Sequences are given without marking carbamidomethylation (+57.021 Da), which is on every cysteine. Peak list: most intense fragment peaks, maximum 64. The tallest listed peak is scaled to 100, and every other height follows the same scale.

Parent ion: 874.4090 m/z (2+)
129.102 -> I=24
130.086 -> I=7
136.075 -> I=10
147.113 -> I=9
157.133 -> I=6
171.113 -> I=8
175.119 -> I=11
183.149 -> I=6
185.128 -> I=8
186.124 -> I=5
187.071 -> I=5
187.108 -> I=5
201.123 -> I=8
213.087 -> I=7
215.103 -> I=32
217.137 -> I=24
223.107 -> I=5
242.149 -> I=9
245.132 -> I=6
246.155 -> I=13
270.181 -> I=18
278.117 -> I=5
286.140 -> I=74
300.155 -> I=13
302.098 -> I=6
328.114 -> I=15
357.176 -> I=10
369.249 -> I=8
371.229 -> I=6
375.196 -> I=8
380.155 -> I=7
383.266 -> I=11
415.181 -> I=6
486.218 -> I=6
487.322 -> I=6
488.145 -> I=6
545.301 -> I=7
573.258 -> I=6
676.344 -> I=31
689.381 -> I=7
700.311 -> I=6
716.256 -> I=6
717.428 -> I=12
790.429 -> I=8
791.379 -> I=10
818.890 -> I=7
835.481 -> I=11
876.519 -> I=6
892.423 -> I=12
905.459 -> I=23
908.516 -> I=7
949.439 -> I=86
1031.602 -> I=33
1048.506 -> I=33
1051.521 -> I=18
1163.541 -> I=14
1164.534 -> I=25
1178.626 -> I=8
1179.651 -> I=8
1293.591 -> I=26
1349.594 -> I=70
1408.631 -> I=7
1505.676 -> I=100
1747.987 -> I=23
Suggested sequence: VDALGEDVGTDMGIEAR [secure, 99%]
Mods: none
Matched intensity: 48%
Bonds covered: 13 of 16
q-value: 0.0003
Protein match: Nucleolar protein 58 (NEMVEDRAFT_v1g238448, A7RI45)
Precursor neutral mass: 1746.803 Da
Stretches of unproven order: V1-D2, G5-E6, G13-I14
Marked peaks: [(175.119, "y1"), (246.155, "y2"), (375.196, "y3"), (545.301, "y5"), (676.344, "y6"), (791.379, "y7"), (892.423, "y8"), (949.439, "y9"), (1048.506, "y10"), (1163.541, "y11"), (1349.594, "y13"), (215.103, "b2"), (286.140, "b3"), (700.311, "b7"), (573.258, "y11-H2O++"), (187.108, "a2"), (157.133, "int(AL-CO)"), (171.113, "int(LG)"), (185.128, "int(AL)"), (187.071, "int(DA)"), (242.149, "int(ALG)"), (300.155, "int(DAL)"), (302.098, "int(GED)"), (357.176, "int(DALG)"), (415.181, "int(LGED)")]

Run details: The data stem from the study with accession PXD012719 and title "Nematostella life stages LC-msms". Taxonomy: Nematostella vectensis. The digesting enzyme was trypsin. MS used: Q Exactive. Peaks come from MaxQuant's processed lists, in which most multiply charged fragments are given as 1+.